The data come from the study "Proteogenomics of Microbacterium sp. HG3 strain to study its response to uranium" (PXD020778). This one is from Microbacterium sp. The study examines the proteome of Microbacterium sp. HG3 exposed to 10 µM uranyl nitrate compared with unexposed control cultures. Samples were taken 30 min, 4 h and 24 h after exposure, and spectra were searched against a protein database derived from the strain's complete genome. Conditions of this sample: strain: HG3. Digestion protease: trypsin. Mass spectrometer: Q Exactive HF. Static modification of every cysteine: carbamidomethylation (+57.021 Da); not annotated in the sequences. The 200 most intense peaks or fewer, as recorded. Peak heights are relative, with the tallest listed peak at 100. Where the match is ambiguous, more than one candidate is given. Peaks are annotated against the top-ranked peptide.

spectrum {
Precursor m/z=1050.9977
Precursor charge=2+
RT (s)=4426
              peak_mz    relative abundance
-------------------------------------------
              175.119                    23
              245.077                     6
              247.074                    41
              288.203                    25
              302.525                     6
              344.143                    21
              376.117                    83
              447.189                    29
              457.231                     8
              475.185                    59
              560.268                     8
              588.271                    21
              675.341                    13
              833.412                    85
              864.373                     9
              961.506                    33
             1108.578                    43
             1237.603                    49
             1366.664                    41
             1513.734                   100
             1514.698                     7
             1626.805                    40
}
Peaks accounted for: 175.119 (y1+ +R); 288.203 (y2+ +L); 675.341 (y6+); 833.412 (y8+ +GT); 961.506 (y9+ +K); 1108.578 (y10+ +F); 1237.603 (y11+ +E); 1366.664 (y12+ +E); 1513.734 (y13+ +F); 1626.805 (y14+ +I); 247.074 (b2+ +MD); 376.117 (b3+ +E); 475.185 (b4+ +V); 588.271 (b5+ +I); 864.373 (b7+ +FE); 447.189 (a4+); 245.077 (int. DE); 344.143 (int. DEV); 457.231 (int. DEVI)
Call: MDEVIFEEFKGTGNSELR (0.99)
Modifications: none
Formula: C91H141N23O32S
Monoisotopic mass: 2099.9834 Da
Backbone bonds with an ion: 12 of 17
Order not shown by the fragments: M1-D2, G11-T12, G13-E16